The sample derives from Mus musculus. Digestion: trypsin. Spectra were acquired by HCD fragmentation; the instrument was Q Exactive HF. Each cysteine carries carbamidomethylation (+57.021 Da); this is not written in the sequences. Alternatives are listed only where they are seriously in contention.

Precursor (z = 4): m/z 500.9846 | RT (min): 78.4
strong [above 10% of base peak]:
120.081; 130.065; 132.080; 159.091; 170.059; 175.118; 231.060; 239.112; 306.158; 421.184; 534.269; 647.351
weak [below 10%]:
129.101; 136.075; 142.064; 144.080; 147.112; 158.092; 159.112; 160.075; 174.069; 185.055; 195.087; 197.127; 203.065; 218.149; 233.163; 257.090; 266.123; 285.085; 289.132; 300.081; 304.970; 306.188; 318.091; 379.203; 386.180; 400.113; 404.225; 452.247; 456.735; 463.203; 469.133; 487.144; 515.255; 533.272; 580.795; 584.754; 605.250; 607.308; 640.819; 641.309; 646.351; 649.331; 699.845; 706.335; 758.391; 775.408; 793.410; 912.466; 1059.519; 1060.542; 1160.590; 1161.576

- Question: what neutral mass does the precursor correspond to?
  The m/z less the proton mass (1.00728), all multiplied by 4, is 1999.909 Da.

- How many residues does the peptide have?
  The peptide has 16 residues.

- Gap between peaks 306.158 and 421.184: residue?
  The gap comes to 115.026. The residue that fits is aspartate (D), residue mass 115.027.

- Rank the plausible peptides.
  WDDSVTHTFHQLLDMR (99%)

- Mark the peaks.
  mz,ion
306.16,y2
159.09,imm(W)
647.35,y5
534.27,y4
120.08,imm(F)
421.18,y3
175.12,y1
239.11,internal TH
231.06,internal DD
775.41,y6
185.06,internal DS-H2O
203.07,internal DS
300.08,internal DDS-H2O
912.47,y7
289.13,y2-NH3
318.09,internal DDS
379.20,y6-H2O++
1160.59,y9
386.18,internal HTF
266.12,internal HQ
699.85,y11++
158.09,y1-NH3
456.74,y7++
580.80,y9++

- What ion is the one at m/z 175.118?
  The ion observed at m/z 175.118 is y1. It represents the last residue (R), charge 1+.

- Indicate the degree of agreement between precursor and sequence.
  The m/z should be 500.9875 in theory, so the error is -5.9 ppm.

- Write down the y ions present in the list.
  y1, y2, y3, y4, y5, y6, y7, y9 and y11.